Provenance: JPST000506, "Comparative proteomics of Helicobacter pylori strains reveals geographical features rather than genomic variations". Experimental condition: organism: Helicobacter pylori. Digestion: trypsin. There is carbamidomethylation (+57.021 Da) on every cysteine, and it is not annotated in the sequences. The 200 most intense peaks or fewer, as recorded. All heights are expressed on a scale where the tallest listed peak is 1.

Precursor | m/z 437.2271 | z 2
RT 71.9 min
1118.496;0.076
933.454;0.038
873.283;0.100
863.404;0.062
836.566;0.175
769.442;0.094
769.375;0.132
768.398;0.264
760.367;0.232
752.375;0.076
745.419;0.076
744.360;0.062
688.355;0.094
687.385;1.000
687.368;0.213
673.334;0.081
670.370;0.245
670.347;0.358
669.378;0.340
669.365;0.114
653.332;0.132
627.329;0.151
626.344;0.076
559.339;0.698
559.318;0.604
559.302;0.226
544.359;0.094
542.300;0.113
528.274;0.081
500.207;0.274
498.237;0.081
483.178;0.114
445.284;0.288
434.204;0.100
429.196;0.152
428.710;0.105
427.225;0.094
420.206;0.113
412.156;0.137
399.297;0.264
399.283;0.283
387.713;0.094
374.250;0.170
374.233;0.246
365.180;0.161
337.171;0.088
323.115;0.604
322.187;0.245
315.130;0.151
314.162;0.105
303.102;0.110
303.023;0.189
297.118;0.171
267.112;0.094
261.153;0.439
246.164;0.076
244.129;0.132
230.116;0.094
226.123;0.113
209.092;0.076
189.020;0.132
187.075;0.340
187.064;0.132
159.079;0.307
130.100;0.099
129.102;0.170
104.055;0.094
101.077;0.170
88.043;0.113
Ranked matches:
- DAQNALNK (high, 90%)
Modified residues: none
Error: +5.1 ppm
Bond coverage: 5 of 7
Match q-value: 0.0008
Residues whose order the peaks leave open: D1-A2, N7-K8
Peaks accounted for:
- y1-H2O, 129.10
- a2, 159.08
- b2, 187.08
- y2-NH3, 244.13
- y2, 261.15
- b3-H2O, 297.12
- b3, 315.13
- y3, 374.23
- prec-NH3++, 428.71
- y4, 445.28
- b5-NH3, 483.18
- b5, 500.21
- y5-NH3, 542.30
- y5, 559.32
- y6-NH3, 670.35
- y6, 687.39